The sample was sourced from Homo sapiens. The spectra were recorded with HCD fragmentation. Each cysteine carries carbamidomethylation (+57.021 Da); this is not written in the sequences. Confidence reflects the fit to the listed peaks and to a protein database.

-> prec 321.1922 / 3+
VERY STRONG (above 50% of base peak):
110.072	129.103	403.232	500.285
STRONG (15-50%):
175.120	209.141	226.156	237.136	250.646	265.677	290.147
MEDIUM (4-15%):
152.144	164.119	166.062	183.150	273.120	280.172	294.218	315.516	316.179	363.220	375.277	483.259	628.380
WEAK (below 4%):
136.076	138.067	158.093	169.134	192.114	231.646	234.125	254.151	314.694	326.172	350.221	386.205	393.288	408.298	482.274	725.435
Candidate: HVPKPLDR (prob. 0.99)
Elemental formula: C43H72N14O11
Monoisotopic mass: 960.5505 Da
Mass error: +4.4 ppm
Bonds covered: 6 of 7
Protein match: Protein O-glucosyltransferase 3 (POGLUT3, Q7Z4H8)
Stretches of unproven order: H1-V2
Matched peaks: 175.120 y1, 290.147 y2, 403.232 y3, 500.285 y4, 250.646 y4²⁺, 628.380 y5, 314.694 y5²⁺, 725.435 y6, 363.220 y6²⁺, 237.136 b2, 231.646 b4²⁺, 280.172 b5²⁺, 158.093 y1-NH3, 273.120 y2-NH3, 386.205 y3-NH3, 482.274 y4-H2O, 483.259 y4-NH3, 316.179 b3-H2O, 209.141 a2, 315.516 p-NH3³⁺, 226.156 int(PK), 326.172 int(PLD), 110.072 imm(H)